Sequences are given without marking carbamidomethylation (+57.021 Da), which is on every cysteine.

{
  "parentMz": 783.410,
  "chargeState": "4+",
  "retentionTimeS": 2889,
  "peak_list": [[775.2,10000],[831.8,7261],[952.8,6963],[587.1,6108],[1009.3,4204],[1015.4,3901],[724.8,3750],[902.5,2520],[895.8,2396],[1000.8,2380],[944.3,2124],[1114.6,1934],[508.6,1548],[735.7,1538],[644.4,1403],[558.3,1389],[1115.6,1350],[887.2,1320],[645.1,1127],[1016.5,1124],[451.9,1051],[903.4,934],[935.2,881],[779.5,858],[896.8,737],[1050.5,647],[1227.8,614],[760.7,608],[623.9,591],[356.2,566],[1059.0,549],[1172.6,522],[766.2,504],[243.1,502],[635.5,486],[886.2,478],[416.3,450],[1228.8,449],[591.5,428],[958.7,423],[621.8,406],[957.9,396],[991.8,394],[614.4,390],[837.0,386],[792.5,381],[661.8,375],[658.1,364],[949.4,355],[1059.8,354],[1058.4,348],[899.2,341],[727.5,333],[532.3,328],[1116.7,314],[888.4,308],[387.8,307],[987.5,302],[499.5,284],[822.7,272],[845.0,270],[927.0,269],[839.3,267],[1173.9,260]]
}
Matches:
1. KQSGMIDAALVLNQLTCN[Deamidated]GVLEGIRICR [98%]
Modifications: deamidation on N18; Elemental formula: C131H228N40O42S3; Calculated monoisotopic mass: 3129.6097 Da; Measured neutral mass: 3129.611 Da; Order not fixed by the main ion series: K1-M5, D7-A8, G19-E22, G23-R28
Marked peaks:
775.2: y_13++
831.8: y_14++
952.8: y_16++
587.1: y_10++
1009.3: y_17++
1015.4: b_10
724.8: y_12++
902.5: b_9
895.8: y_15++
1114.6: b_11 or b_21++
508.6: b_10++ or y_8++
735.7: b_14++
644.4: y_11++
558.3: y_9++ or b_11++
645.1: b_6
451.9: b_9++
1227.8: b_12
1172.6: y_10
416.3: b_8++
1228.8: b_12 isotope
614.4: b_12++
532.3: b_5
387.8: y_6++

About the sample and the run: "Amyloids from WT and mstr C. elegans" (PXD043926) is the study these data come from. The sample was obtained from Caenorhabditis elegans. Sample conditions: strain: N2; genotype: wild type; material: whole worms; time: young adult; extract: amyloid enrichment (water-recovered, NaCl-precipitated insoluble fraction). Proteolysis: trypsin. Mass spectrometer: Orbitrap Fusion Lumos. Fragmentation method: HCD. Fragments were measured at unit resolution, so match them within 0.5 m/z.